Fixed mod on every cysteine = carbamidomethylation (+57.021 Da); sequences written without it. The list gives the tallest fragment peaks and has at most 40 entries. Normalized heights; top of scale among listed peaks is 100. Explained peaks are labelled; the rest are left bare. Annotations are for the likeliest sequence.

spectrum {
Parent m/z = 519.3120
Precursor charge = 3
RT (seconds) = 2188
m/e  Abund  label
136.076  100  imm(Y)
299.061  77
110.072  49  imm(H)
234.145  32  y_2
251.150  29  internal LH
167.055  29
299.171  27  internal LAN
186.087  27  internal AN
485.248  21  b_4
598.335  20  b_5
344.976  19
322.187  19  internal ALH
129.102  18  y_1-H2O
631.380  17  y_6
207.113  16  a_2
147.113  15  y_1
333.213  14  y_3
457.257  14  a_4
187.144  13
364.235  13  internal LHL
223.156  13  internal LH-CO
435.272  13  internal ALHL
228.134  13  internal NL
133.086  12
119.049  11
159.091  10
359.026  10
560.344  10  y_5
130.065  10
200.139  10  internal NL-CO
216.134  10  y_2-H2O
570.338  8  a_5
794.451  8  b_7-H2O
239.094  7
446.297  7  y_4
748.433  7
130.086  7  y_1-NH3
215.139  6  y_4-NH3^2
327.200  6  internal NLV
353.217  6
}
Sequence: YALHLITLANLVSK
Confidence: high, 99%
PTMs: none
Molecular formula: C73H122N18O19
Precursor error: +0.5 ppm
Intensity explained: 72%
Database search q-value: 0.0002
Stretches of unproven order: Y1-H4, I6-L8

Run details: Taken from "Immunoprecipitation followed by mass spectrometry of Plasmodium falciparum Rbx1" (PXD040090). Species: Plasmodium falciparum 3D7. Recorded for this sample: genotype: episomal PfRbx1-myc expression; treatment: Myc-Trap immunoprecipitation; extract: anti-Myc immunoprecipitate eluate. Proteins were digested with trypsin. Recorded with HCD fragmentation (instrument: Q Exactive HF).